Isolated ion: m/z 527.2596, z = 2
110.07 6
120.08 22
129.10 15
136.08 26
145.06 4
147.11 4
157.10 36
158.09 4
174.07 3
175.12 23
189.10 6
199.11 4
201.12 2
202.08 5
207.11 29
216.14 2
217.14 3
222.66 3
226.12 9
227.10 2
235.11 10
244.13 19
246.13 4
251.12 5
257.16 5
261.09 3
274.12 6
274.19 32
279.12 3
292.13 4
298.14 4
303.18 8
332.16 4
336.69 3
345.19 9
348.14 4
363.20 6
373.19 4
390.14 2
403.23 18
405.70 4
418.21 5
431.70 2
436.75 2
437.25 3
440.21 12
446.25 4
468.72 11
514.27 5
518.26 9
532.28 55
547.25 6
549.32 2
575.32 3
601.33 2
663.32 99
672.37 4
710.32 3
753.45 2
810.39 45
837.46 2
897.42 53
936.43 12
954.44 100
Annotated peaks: y1 +R 175.12 | y2 +V 274.19 | y3 +E 403.23 | y4 +E 532.28 | y5 +M 663.32 | y5++ 332.16 | y6 +F 810.39 | y6++ 405.70 | y7 +S 897.42 | y8 +G 954.44 | b2 +VG 157.10 | b3 +S 244.13 | y1-NH3 158.09 | y2-NH3 257.16 | y4-H2O 514.27 | y7-H2O++ 440.21 | y8-H2O 936.43 | y8-H2O++ 468.72 | b3-H2O 226.12 | b4-H2O 373.19 | a2 129.10 | a3 216.14 | precursor-H2O++ 518.26 | GS internal 145.06 | SF-CO internal 207.11 | SF internal 235.11 | FM-CO internal 251.12 | ME internal 261.09 | GSF-H2O internal 274.12 | FM internal 279.12 | GSF internal 292.13 | MEE internal 390.14 | imm(F) 120.08
Possible peptides:
1. VGSFMEEVR (0.99)
Modifications: none | Precursor error: +8.1 ppm | Backbone bonds with an ion: 8 of 8 | Species: Homo sapiens | Neutral mass: 1052.505 Da | Stretches of unproven order: none

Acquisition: The sample derives from Homo sapiens. Fragmentation: HCD.